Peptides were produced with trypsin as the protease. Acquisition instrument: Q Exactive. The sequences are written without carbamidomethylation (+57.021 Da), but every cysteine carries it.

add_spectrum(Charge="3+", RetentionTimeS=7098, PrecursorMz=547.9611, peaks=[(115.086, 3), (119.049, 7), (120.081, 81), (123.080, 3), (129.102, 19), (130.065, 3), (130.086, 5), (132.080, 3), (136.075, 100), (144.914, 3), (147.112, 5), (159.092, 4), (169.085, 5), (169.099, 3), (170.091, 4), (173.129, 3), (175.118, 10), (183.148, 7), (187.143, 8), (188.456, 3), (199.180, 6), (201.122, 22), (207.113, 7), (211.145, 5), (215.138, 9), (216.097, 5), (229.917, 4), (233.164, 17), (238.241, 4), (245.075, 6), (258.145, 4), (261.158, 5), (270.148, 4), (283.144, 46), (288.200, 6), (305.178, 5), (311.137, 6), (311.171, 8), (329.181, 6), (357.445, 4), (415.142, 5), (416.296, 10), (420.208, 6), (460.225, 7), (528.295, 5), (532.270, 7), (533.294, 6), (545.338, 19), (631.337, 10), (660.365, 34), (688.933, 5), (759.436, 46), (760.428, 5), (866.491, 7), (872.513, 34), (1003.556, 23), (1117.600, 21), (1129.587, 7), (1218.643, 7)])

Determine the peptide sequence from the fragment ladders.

The 3+ precursor at m/z 547.9611 corresponds to a neutral mass of 1640.861 Da.

y ladder, starting at 19.018 for water plus a proton, read from the C-terminus:
y1 147.112: +128.094 = K
y3 416.296: +269.184 = a gap consistent with L/I + R
y4 545.338: +129.042 = E
y5 660.365: +115.027 = D
y6 759.436: +99.071 = V
y7 872.513: +113.077 = L/I
y8 1003.556: +131.043 = M
y9 1117.600: +114.044 = N
y10 1218.643: +101.043 = T
Last y ion to MH+: 423.23 = unidentified residues

That gives [gap 423.23]TNMLVDE[gap 269.184]K; these steps do not settle the rest. Read L as L or I.

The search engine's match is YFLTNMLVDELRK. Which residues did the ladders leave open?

423.23: YFL, 423.216 by calculation
269.184: LR, 269.185 by calculation
The peptide's calculated mass is 1640.860 Da.

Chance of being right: 99%
Annotation:
mz,ion
120.081,imm(F)
129.102,y1-18
130.086,y1-17
136.075,imm(Y)
147.112,y1
187.143,internal-LT-28
215.138,internal-LT
216.097,internal-TN
233.164,internal-FL-28
245.075,internal-DE
261.158,internal-FL
283.144,a2
311.137,b2
311.171,internal-LTN-18
329.181,internal-LTN
416.296,y3
545.338,y4
660.365,y5
759.436,y6
872.513,y7
1003.556,y8
1117.600,y9
1218.643,y10